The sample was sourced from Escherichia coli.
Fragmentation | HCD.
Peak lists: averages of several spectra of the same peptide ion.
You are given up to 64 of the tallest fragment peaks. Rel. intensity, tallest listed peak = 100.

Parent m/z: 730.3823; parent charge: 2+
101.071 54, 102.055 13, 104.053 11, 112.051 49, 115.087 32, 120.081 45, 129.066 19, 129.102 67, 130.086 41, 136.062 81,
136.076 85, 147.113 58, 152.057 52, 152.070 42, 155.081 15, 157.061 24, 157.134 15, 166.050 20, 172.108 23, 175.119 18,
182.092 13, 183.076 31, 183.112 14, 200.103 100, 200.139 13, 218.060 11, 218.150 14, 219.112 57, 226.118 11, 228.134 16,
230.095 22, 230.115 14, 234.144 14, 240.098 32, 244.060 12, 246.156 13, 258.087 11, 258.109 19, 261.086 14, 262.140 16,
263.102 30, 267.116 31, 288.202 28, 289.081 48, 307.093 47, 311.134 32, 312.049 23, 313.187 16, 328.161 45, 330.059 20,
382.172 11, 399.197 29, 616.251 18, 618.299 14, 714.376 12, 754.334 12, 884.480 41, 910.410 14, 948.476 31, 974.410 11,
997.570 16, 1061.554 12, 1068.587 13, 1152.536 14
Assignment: AQQAIGLNM[Oxidation]EQIK
Probability correct: 90%
Monoisotopic mass: 1458.7501 Da; Intensity explained: 38%; Organism: Escherichia coli
Annotated peaks:
101.071 54 <immonium Q>, 102.055 13 <immonium E>, 104.053 11 <immonium M>, 112.051 49 <?>, 115.087 32 <?>, 120.081 45 <?>, 129.066 19 <?>, 129.102 67 <y1-H2O>, 130.086 41 <y1-NH3>, 136.062 81 <?>,
136.076 85 <?>, 147.113 58 <y1>, 152.057 52 <?>, 152.070 42 <?>, 155.081 15 <?>, 157.061 24 <?>, 157.134 15 <?>, 166.050 20 <?>, 172.108 23 <a2>, 175.119 18 <?>,
182.092 13 <b2-H2O>, 183.076 31 <b2-NH3>, 183.112 14 <?>, 200.103 100 <b2>, 200.139 13 <?>, 218.060 11 <?>, 218.150 14 <?>, 219.112 57 <?>, 226.118 11 <?>, 228.134 16 <?>,
230.095 22 <?>, 230.115 14 <?>, 234.144 14 <?>, 240.098 32 <?>, 244.060 12 <?>, 246.156 13 <?>, 258.087 11 <?>, 258.109 19 <?>, 261.086 14 <?>, 262.140 16 <?>,
263.102 30 <?>, 267.116 31 <?>, 288.202 28 <?>, 289.081 48 <?>, 307.093 47 <?>, 311.134 32 <b3-NH3>, 312.049 23 <?>, 313.187 16 <internal QAI>, 328.161 45 <b3>, 330.059 20 <?>,
382.172 11 <b4-NH3>, 399.197 29 <b4>, 616.251 18 <?>, 618.299 14 <?>, 714.376 12 <y6-CH4SO>, 754.334 12 <?>, 884.480 41 <y8-CH4SO>, 910.410 14 <?>, 948.476 31 <y8>, 974.410 11 <?>,
997.570 16 <y9-CH4SO>, 1061.554 12 <y9>, 1068.587 13 <y10-CH4SO>, 1152.536 14 <?>